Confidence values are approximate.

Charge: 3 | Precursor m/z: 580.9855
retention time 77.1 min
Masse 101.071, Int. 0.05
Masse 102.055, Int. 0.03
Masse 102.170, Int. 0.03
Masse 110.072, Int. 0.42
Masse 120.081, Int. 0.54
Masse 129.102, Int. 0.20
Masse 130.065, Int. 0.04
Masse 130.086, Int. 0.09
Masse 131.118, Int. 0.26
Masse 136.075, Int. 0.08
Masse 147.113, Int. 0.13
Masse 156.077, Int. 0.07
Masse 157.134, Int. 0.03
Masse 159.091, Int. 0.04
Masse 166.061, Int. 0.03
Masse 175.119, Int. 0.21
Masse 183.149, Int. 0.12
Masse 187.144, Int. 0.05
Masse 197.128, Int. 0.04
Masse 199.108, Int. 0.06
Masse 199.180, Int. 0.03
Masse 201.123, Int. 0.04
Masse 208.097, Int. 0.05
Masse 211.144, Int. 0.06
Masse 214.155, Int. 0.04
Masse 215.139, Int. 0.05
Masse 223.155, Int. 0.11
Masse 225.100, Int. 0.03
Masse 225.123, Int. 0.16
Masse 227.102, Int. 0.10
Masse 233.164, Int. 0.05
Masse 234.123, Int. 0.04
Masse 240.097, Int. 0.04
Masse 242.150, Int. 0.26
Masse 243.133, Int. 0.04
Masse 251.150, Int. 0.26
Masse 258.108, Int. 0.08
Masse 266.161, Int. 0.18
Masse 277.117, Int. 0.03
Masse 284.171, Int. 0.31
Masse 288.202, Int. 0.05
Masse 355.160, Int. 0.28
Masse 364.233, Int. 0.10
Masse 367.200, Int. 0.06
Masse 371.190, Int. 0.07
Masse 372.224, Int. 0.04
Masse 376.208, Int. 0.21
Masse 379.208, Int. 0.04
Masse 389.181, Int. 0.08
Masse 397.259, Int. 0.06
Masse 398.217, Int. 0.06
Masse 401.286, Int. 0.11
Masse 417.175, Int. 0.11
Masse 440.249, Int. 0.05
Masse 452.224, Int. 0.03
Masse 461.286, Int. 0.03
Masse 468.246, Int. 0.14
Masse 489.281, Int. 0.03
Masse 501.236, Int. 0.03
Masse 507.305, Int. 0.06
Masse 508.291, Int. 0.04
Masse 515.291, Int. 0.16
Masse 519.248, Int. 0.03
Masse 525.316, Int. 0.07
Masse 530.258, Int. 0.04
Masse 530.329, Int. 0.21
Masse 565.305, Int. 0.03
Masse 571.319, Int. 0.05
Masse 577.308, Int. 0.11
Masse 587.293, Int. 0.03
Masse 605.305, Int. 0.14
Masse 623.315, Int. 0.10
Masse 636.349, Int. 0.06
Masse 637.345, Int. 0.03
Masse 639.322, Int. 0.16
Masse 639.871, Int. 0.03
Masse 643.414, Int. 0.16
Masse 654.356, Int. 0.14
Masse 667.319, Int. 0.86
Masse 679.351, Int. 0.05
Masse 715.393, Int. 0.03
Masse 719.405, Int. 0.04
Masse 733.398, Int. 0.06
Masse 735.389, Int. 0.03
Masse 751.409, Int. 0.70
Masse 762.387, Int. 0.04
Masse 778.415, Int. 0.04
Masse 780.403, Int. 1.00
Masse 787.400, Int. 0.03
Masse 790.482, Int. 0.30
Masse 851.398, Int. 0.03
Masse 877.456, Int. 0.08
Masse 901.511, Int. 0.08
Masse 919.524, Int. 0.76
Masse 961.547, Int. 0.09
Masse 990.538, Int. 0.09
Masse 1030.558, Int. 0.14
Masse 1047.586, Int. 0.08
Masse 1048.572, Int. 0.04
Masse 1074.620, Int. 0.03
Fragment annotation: 147.113 (y1) | 284.171 (y2) | 397.259 (y3) | 525.316 (y4) | 654.356 (y5) | 751.409 (y6) | 376.208 (y6++) | 961.547 (y8) | 1074.620 (y9) | 417.175 (b4) | 530.258 (b5) | 667.319 (b6) | 780.403 (b7) | 877.456 (b8) | 990.538 (b9) | 129.102 (y1-H2O) | 130.086 (y1-NH3) | 266.161 (y2-H2O) | 507.305 (y4-H2O) | 508.291 (y4-NH3) | 636.349 (y5-H2O) | 733.398 (y6-H2O) | 367.200 (y6-H2O++) | 762.387 (b7-H2O) | 389.181 (a4) | 639.322 (a6) | 183.149 (internal LP-CO) | 199.108 (internal PE-CO) | 211.144 (internal LP) | 214.155 (internal QI-CO) | 223.155 (internal LH-CO) | 227.102 (internal PE) | 240.097 (internal EQ-H2O) | 242.150 (internal QI) | 251.150 (internal LH) | 258.108 (internal EQ) | 355.160 (internal PEQ) | 364.233 (internal LHL) | 371.190 (internal EQI) | 379.208 (internal QIH) | 398.217 (internal FLH) | 461.286 (internal LHLP) | 468.246 (internal LPEQ) | 605.305 (internal PEQIH) | 101.071 (imm(Q)) | 102.055 (imm(E)) | 110.072 (imm(H)) | 120.081 (imm(F))
Best hit: [-17.0265]-QSAFLHLPLPEQIHK
Chance of being right: 0.99
PTMs: cyclisation to pyroglutamate on the N-terminus
Elemental formula: C82H125N21O21
Mass error: -0.7 ppm
Matched intensity: 65%
Organism: Homo sapiens
Observed mass: 1739.935 Da
Order not fixed by the main ion series: Q1-F4

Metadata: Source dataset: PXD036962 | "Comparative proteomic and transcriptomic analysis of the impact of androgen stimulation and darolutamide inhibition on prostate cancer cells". Sample species: Homo sapiens. Experimental condition: strain: VCaP; material: prostate cancer cell line. Proteolytic enzyme: trypsin. How were the spectra acquired? On Q Exactive Plus, using HCD.